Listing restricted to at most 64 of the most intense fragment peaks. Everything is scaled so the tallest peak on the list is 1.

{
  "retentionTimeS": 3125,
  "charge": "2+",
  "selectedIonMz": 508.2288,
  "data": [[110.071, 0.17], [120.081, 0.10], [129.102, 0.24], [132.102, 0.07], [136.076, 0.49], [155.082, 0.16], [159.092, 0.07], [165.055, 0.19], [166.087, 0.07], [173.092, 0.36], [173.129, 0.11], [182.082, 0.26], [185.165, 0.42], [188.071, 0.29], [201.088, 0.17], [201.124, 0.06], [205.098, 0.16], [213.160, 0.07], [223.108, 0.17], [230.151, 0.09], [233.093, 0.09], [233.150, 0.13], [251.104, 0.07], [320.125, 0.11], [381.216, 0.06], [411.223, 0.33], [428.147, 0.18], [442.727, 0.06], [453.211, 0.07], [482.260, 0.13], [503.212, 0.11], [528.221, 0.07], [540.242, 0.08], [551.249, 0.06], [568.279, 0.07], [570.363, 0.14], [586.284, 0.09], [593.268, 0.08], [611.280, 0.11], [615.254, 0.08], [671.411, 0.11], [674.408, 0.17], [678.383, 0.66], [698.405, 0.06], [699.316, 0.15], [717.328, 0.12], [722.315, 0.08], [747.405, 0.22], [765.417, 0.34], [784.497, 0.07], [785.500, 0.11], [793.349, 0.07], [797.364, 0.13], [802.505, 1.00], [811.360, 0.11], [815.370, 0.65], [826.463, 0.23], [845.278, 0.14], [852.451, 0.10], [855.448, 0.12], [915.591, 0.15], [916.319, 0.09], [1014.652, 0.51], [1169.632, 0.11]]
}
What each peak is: 205.098 (y1), 615.254 (y5), 815.370 (y7), 201.088 (b2), 811.360 (b8), 797.364 (y7-18), 722.315 (b7-18), 793.349 (b8-18), 173.092 (a2), 110.071 (imm. H), 159.092 (imm. W)
Peptide call: AESIDHSAW - very likely
Modified residues: none
Chemical formula: C44H62N12O16
Monoisotopic mass: 1014.4407 Da
Precursor mass error: +2.3 ppm
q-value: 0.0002
Organism: Homo sapiens

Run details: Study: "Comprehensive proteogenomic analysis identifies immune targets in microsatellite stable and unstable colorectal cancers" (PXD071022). Source organism: Homo sapiens. The peptides went into the measurement without being digested by a protease. Tandem mass spectra were obtained on Orbitrap Ascend.